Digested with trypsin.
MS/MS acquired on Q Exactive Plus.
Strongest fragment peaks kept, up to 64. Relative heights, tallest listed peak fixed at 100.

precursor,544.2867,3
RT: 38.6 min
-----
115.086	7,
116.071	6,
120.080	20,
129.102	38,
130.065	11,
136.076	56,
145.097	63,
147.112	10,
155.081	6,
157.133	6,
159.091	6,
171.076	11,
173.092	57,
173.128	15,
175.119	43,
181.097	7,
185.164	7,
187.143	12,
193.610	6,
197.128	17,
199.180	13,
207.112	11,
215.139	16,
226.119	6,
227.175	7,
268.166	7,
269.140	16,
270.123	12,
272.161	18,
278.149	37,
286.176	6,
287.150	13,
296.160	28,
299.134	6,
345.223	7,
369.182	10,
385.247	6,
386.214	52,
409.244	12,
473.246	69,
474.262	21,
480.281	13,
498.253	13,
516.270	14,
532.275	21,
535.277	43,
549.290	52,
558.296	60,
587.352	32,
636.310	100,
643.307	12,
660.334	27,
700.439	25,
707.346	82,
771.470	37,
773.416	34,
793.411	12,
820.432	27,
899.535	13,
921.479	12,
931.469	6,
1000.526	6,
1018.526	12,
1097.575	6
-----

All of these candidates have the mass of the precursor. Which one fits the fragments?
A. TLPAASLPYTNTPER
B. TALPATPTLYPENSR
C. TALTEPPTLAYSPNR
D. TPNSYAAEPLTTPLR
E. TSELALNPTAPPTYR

It is C, TALTEPPTLAYSPNR. Count of matched b and y ions: 3 for A, 3 for B, 13 for C, 3 for D and 1 for E.

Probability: 0.99
Ion assignments: [(136.076, "imm. Y"), (145.097, "a2"), (155.081, "b2-H2O"), (173.092, "b2"), (175.119, "y1"), (187.143, "int. LT-CO"), (193.610, "y3²⁺"), (197.128, "int. LT-H2O"), (215.139, "int. LT"), (268.166, "b3-H2O"), (278.149, "int. PPT-H2O"), (286.176, "b3"), (296.160, "int. PPT"), (299.134, "int. SPN"), (386.214, "y3"), (409.244, "int. PPTL"), (473.246, "y4"), (480.281, "int. PPTLA"), (498.253, "b5-H2O"), (516.270, "b5"), (549.290, "y10-H2O²⁺"), (558.296, "y10²⁺"), (636.310, "y5"), (707.346, "y6"), (793.411, "b8-H2O"), (820.432, "y7"), (921.479, "y8"), (1000.526, "y9-H2O"), (1018.526, "y9"), (1097.575, "y10-H2O")]